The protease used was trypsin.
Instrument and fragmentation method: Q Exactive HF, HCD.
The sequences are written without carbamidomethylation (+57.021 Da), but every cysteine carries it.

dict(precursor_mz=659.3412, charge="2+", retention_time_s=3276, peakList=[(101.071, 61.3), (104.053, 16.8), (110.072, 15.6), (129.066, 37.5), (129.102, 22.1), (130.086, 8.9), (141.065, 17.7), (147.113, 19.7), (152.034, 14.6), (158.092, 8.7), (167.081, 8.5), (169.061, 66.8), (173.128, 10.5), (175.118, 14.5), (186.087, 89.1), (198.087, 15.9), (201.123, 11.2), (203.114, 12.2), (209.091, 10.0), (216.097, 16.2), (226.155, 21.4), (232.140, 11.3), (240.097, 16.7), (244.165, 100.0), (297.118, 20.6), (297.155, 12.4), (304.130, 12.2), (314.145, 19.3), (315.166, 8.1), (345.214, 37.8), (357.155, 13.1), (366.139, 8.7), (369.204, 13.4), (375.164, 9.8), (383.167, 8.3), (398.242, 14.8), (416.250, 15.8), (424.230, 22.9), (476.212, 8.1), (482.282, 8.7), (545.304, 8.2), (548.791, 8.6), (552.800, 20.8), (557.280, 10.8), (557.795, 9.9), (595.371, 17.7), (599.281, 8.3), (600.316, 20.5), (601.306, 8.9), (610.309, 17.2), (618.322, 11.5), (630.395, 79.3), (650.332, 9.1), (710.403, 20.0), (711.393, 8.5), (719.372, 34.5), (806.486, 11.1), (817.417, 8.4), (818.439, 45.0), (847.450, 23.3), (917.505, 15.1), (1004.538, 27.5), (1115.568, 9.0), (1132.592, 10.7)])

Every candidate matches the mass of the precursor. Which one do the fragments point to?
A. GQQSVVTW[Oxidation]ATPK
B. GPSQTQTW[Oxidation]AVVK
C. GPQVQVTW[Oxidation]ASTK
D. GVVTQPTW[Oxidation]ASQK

GQQSVVTW[Oxidation]ATPK, labeled A. Match counts for b and y ions: 12 for A, 3 for B, 1 for C and 1 for D.

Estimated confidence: strong
Matched peaks: 244.17 = y2, 186.09 = b2, 169.06 = b2-NH3, 101.07 = imm(Q), 818.44 = y7, 345.21 = y3, 719.37 = y6, 1004.54 = y9, 129.10 = y1-H2O, 226.16 = y2-H2O, 297.12 = b3-NH3, 600.32 = y5-H2O, 147.11 = y1, 314.15 = b3, 216.10 = internal QS, 198.09 = internal QS-H2O, 416.25 = y4, 917.51 = y8, 398.24 = y4-H2O, 357.16 = internal TW[Oxidation]A-H2O, 297.16 = internal QSV-H2O, 304.13 = internal TW[Oxidation], 618.32 = y5, 201.12 = internal VT, 1132.59 = y10, 173.13 = internal VT-CO, 557.80 = y10-H2O(2+), 375.16 = internal TW[Oxidation]A, 650.33 = prec-H2O(2+), 1115.57 = y10-NH3, 130.09 = y1-NH3, 158.09 = a2, 383.17 = b4-H2O, 315.17 = internal QSV, 476.21 = internal TW[Oxidation]AT